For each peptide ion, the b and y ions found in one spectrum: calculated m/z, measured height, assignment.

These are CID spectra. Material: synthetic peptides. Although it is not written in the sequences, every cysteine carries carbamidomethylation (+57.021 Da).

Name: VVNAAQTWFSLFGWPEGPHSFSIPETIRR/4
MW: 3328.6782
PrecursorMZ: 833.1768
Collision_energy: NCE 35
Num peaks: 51
313.187 3 b3
384.224 3 b4
386.227 2 y6 2+
455.261 3 b5
486.285 2 y8 2+
499.604 1 y13 3+
545.352 1 y4
559.819 1 y9 2+
574.969 29 y15 3+
583.320 4 b6
603.336 2 y10 2+
636.995 13 y16 3+
656.003 8 y17 3+
671.865 2 y11 2+
674.394 3 y5
684.367 4 b7
705.025 16 y18 3+
720.391 8 y12 2+
742.720 9 y19 3+
748.902 10 y13 2+
771.447 17 y6
813.423 3 y14 2+
820.753 11 y21 3+
861.950 100 y15 2+
870.447 4 b8
882.780 21 y22 3+
916.462 12 y23 3+
954.989 10 y16 2+
971.563 3 y8
982.828 10 y25 3+
983.500 78 y17 2+
1006.507 18 y26 3+
1017.515 4 b9
1044.521 83 y27 3+
1052.529 4 b28 3+
1057.034 21 y18 2+
1063.018 3 b19 2+
1077.544 5 y28 3+
1104.547 3 b10
1106.534 3 b20 2+
1113.576 4 y19 2+
1118.632 2 y9
1157.092 4 y20 2+
1205.664 2 y10
1217.631 2 b11
1230.627 5 y21 2+
1323.666 2 y22 2+
1364.700 2 b12
1374.190 1 y23 2+
1421.721 3 b13
1438.219 1 y24 2+

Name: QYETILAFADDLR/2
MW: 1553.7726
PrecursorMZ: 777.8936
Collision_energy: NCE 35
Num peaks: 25
288.203 12 y2
292.129 3 b2
403.230 7 y3
404.203 3 y7 2+
421.172 4 b3
517.287 3 y9 2+
518.257 21 y4
522.219 3 b4
589.294 47 y5
632.333 11 y11 2+
635.304 15 b5
713.864 7 y12 2+
736.362 82 y6
748.388 17 b6
807.400 71 y7
819.425 15 b7
920.484 100 y8
966.493 8 b8
1033.568 12 y9
1037.530 8 b9
1134.615 15 y10
1152.557 4 b10
1263.658 12 y11
1267.584 4 b11
1380.668 2 b12

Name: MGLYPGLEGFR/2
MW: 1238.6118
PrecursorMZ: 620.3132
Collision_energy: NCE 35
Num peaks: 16
189.069 2 b2
302.153 17 b3
379.209 2 y3
388.208 5 y7 2+
465.217 22 b4
469.740 9 y8 2+
508.251 3 y4
526.282 1 y9 2+
562.269 2 b5
678.357 3 y6
732.375 2 b7
775.410 100 y7
861.417 2 b8
938.473 15 y8
1051.557 1 y9
1108.579 2 y10

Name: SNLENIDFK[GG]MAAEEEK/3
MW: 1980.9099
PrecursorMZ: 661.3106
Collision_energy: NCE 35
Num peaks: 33
202.082 10 b2
203.103 1 y3 2+
276.155 4 y2
315.166 6 b3
338.661 4 y6 2+
404.181 5 y7 2+
405.198 4 y3
444.209 7 b4
525.250 19 y8 2+
534.241 10 y4
558.252 6 b5
588.288 10 b9 2+
598.784 36 y9 2+
605.278 30 y5
653.808 4 b10 2+
671.336 5 b6
676.315 28 y6
689.327 5 b11 2+
712.840 10 y11 2+
724.846 3 b12 2+
769.861 56 y12 2+
786.363 4 b7
789.367 4 b13 2+
807.355 26 y7
834.383 100 y13 2+
853.888 3 b14 2+
890.925 64 y14 2+
918.409 5 b15 2+
933.431 4 b8
947.946 9 y15 2+
1049.493 1 y8
1175.569 2 b9
1196.562 1 y9

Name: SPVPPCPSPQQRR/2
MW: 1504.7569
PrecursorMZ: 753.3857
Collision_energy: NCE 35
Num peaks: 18
284.160 2 b3
381.213 2 b4
434.741 1 y7 2+
514.756 3 y8 2+
563.283 3 y9 2+
611.809 100 y10 2+
638.297 2 b6
661.343 9 y11 2+
666.330 1 b12 2+
684.390 3 y5
709.870 4 y12 2+
735.349 31 b7
822.381 1 b8
868.475 3 y7
1047.493 1 b10
1125.558 2 y9
1222.611 5 y10
1331.652 8 b12

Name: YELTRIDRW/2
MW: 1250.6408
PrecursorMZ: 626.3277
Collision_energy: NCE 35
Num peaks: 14
205.097 1 y1
293.113 18 b2
361.198 66 y2
406.197 3 b3
423.733 2 y6 2+
476.225 7 y3
480.275 72 y7 2+
507.245 3 b4
524.283 73 b8 2+
544.796 2 y8 2+
589.309 13 y4
663.346 9 b5
776.430 4 b6
891.457 100 b7

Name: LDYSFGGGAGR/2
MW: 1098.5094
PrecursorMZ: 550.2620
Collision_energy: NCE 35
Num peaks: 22
175.119 1 y1
229.118 14 b2
232.140 6 y2
303.178 5 y3
311.159 2 y7 2+
360.199 9 y4
392.182 12 b3
417.220 25 y5
436.206 47 y9 2+
474.242 100 y6
479.214 21 b4
493.720 6 y10 2+
621.310 53 y7
626.282 25 b5
683.304 12 b6
708.342 46 y8
740.325 5 b7
797.346 2 b8
868.384 6 b9
871.406 53 y9
925.405 3 b10
986.433 6 y10

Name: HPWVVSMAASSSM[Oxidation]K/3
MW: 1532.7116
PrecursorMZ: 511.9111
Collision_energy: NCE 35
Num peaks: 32
235.119 2 b2
278.126 2 y5 2+
294.148 2 y2
310.171 1 b5 2+
313.644 6 y6 2+
349.163 7 y7 2+
353.687 4 b6 2+
381.180 15 y3
414.683 8 y8 2+
419.207 12 b7 2+
454.726 100 b8 2+
458.199 8 y9 2+
468.212 24 y4
490.245 62 b9 2+
520.267 5 b4
533.761 25 b10 2+
555.244 56 y5
557.268 3 y11 2+
577.277 4 b11 2+
619.335 12 b5
620.793 4 b12 2+
626.281 44 y6
650.307 2 y12 2+
694.310 4 b13 2+
697.319 17 y7
698.834 5 y13 2+
706.367 10 b6
828.359 2 y8
837.408 19 b7
908.445 11 b8
915.391 2 y9
979.482 2 b9

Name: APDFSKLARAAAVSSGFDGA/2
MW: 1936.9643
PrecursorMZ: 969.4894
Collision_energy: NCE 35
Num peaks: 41
409.172 1 y4
431.193 2 b4
466.193 3 y5
518.225 2 b5
553.225 6 y6
564.812 1 b11 2+
600.330 2 b12 2+
640.257 24 y7
646.320 4 b6
649.864 8 b13 2+
693.380 4 b14 2+
710.881 2 y15 2+
736.896 4 b15 2+
739.326 9 y8
754.397 5 y16 2+
759.404 5 b7
765.407 6 b16 2+
810.363 8 y9
827.931 19 y17 2+
830.441 7 b8
838.941 13 b17 2+
881.400 4 y10
885.444 18 y18 2+
896.455 100 b18 2+
924.966 12 b19 2+
933.971 7 y19 2+
952.437 7 y11
986.542 8 b9
1057.579 8 b10
1108.538 11 y12
1128.616 29 b11
1179.575 15 y13
1199.653 28 b12
1292.659 13 y14
1298.722 86 b13
1385.754 7 b14
1420.754 4 y15
1472.786 3 b15
1507.786 3 y16
1529.807 1 b16
1654.855 1 y17

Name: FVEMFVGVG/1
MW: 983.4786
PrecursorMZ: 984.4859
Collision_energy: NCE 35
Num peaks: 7
507.227 1 b4
609.307 1 y6
654.296 8 b5
738.349 2 y7
753.364 22 b6
810.385 20 b7
909.454 100 b8

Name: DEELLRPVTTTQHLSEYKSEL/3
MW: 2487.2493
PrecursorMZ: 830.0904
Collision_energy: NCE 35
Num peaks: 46
245.077 2 b2
348.177 3 y3
374.119 6 b3
428.208 2 y7 2+
476.271 10 y4
476.759 3 b8 2+
487.203 7 b4
527.282 3 b9 2+
553.280 11 y9 2+
577.806 2 b10 2+
600.288 8 b5
617.309 3 y10 2+
628.330 3 b11 2+
639.335 28 y5
667.833 2 y11 2+
692.359 8 b12 2+
718.357 4 y12 2+
756.389 28 b6
760.889 72 b13 2+
768.377 12 y6
817.431 50 b14 2+
818.415 23 y14 2+
853.441 2 b7
855.409 42 y7
860.947 25 b15 2+
866.941 10 y15 2+
925.468 67 b16 2+
944.992 5 y16 2+
952.510 13 b8
968.494 28 y8
1001.534 11 y17 2+
1007.000 100 b17 2+
1053.557 11 b9
1058.076 7 y18 2+
1071.047 83 b18 2+
1105.552 21 y9
1114.563 18 b19 2+
1122.597 12 y19 2+
1154.605 6 b10
1179.085 5 b20 2+
1233.611 2 y10
1255.653 8 b11
1334.659 1 y11
1383.711 31 b12
1520.770 2 b13
1633.854 1 b14

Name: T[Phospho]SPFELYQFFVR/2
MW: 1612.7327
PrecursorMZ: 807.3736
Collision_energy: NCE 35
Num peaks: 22
269.053 1 b2
274.187 21 y2
421.256 49 y3
513.174 6 b4
551.290 1 y8 2+
568.324 59 y4
624.824 4 y9 2+
642.217 10 b5
673.351 100 y10 2+
696.383 46 y5
716.867 15 y11 2+
755.301 15 b6
859.446 71 y6
918.365 4 b7
972.530 55 y7
1046.423 5 b8
1101.573 6 y8
1193.491 3 b9
1248.641 14 y9
1340.560 4 b10
1345.694 8 y10
1439.628 5 b11

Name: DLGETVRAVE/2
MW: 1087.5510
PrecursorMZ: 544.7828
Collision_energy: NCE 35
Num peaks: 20
229.118 12 b2
247.129 5 y2
286.140 4 b3
318.166 4 y3
386.203 3 b7 2+
415.182 14 b4
421.722 25 b8 2+
430.727 7 y8 2+
471.256 100 b9 2+
474.267 17 y4
487.269 2 y9 2+
516.230 19 b5
573.336 15 y5
615.298 9 b6
674.383 30 y6
771.400 10 b7
803.426 5 y7
842.437 30 b8
860.447 39 y8
941.505 67 b9

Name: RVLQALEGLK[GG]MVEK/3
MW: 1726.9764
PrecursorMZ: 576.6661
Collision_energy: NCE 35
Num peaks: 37
185.134 4 b3 2+
249.163 5 b4 2+
253.636 3 y4 2+
256.177 3 b2
276.155 14 y2
284.682 11 b5 2+
341.224 11 b6 2+
369.261 9 b3
374.705 12 y5 2+
375.224 21 y3
405.745 13 b7 2+
431.247 12 y6 2+
434.256 13 b8 2+
459.758 44 y7 2+
490.798 9 b9 2+
497.319 32 b4
506.264 57 y4
524.279 24 y8 2+
568.357 100 b5
580.821 1 y9 2+
611.867 10 b10 2+
616.339 5 y10 2+
677.387 10 b11 2+
680.369 4 y11 2+
681.441 60 b6
726.921 16 b12 2+
736.911 3 y12 2+
748.402 62 y5
786.445 14 y13 2+
791.443 34 b13 2+
810.483 47 b7
861.486 14 y6
867.505 30 b8
918.508 53 y7
980.589 31 b9
1047.550 31 y8
1160.634 2 y9